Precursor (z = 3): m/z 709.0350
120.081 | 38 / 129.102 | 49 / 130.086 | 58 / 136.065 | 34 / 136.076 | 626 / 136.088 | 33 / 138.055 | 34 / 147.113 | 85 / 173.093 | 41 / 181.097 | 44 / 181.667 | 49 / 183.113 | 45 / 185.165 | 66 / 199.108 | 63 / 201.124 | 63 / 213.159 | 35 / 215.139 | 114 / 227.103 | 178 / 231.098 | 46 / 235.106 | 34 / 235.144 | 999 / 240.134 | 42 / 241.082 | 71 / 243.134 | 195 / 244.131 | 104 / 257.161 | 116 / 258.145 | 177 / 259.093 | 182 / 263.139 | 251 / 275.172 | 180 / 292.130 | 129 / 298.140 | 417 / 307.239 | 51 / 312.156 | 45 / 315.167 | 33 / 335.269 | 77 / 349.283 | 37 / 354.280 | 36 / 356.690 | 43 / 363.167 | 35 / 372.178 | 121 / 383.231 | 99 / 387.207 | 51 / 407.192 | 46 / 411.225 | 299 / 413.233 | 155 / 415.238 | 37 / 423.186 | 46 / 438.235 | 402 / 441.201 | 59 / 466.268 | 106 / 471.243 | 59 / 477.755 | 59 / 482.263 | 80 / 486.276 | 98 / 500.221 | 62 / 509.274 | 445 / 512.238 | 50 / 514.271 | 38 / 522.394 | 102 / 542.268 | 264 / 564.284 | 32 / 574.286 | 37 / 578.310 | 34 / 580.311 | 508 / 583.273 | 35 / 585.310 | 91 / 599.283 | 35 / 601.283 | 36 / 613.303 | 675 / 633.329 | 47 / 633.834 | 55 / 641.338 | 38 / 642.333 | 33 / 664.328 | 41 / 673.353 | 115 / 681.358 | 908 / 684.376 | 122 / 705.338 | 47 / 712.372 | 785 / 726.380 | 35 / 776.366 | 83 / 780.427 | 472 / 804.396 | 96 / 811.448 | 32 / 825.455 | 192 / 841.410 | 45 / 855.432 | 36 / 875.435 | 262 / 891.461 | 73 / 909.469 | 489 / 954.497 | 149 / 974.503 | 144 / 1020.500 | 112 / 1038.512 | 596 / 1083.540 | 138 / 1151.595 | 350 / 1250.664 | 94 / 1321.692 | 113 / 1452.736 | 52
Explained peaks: y(1) +K = 147.113, y(2) +Q = 275.172, y(3) +Y = 438.235, y(4) +A = 509.274, y(5) +A = 580.311, y(6) +T = 681.358, y(7) +V = 780.427, y(8) +E = 909.469, y(9) +E = 1038.512, y(10) +I = 1151.595, y(11) +V = 1250.664, y(12) +A = 1321.692, y(13) +M = 1452.736, b(2) +YV = 263.139, b(6) = 673.353, b(7) +M = 804.396, b(8) +A = 875.435, b(9) +V = 974.503, y(1)-H2O = 129.102, y(1)-NH3 = 130.086, y(2)-H2O = 257.161, y(2)-NH3 = 258.145, y(6)-NH3 = 664.328, y(8)-H2O = 891.461, y(9)-H2O = 1020.500, a(2) = 235.144, int(TA) = 173.093, int(VT-H2O) = 183.113, int(VI-CO) = 185.165, int(PE-CO) = 199.108, int(VT) = 201.124, int(VI) = 213.159, int(IE-CO) = 215.139, int(PE) = 227.103, int(EE-CO) = 231.098, int(EE-H2O) = 241.082, int(IE) = 243.134, int(TAA) = 244.131, int(EE) = 259.093, int(YQ) = 292.130, int(PEA) = 298.140, int(AYQ) = 363.167, int(IEE) = 372.178, int(ALMA) = 387.207, int(TAAY) = 407.192, int(PEAL) = 411.225, int(LMAV) = 415.238, int(VIEE) = 471.243, int(PEALM) = 542.268, int(PEALMA) = 613.303, immonium Y = 136.076
Proposed peptide: YVPEALMAVIEEVTAAYQK
P(correct): 0.99
Modified residues: none
Calculated monoisotopic mass: 2124.0813 Da
Matched intensity: 75%
Backbone bonds with an ion: 14 of 18
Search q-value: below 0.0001
Protein match: Tryptophan synthase beta chain (trpB, P9WFX9)
Residues: 40-58
Stretches of unproven order: Y1-V2, P3-L6

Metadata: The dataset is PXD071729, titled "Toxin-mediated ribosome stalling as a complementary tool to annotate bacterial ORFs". Species: Mycobacterium tuberculosis H37Rv. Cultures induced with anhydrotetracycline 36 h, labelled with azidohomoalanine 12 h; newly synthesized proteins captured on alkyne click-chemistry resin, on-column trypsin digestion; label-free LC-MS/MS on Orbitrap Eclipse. Proteins were subjected to digestion with trypsin. Acquired on Orbitrap Eclipse.